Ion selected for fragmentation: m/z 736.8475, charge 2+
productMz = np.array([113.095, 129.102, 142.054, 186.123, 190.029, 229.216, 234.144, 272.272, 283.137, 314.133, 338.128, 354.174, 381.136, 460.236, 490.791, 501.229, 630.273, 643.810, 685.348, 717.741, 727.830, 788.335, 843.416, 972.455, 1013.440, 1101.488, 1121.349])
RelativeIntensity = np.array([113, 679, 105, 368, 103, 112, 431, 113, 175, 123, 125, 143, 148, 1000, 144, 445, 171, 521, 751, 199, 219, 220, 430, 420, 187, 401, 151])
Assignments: y2 234.144 | y4 460.236 | y6 685.348 | y8 843.416 | y9 972.455 | y10 1101.488 | y12 2+ 643.810 | b5 501.229 | b6 630.273 | b8 788.335 | b10 1013.440 | y1-H2O 129.102 | b4-H2O 354.174 | parent-H2O 2+ 727.830 | internal GK 186.123 | internal PES 314.133
Putative peptide: ADGKEEGTPQPESK (very high, 99%)
Modifications: none; Formula: C60H97N17O26; Theoretical neutral mass: 1471.6791 Da; Mass error: +0.9 ppm; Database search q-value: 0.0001; Neutral mass: 1471.680 Da; Stretches of unproven order: A1-D2, G3-K4, G7-T8, P9-Q10, P11-E12, S13-K14

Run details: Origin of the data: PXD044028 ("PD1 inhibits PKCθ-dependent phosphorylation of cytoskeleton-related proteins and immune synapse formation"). Biological source: Homo sapiens. Sample conditions: material: primary CD4 T cells; extract: anti-PKCθ immunoprecipitation. Peptides were generated by digestion with trypsin.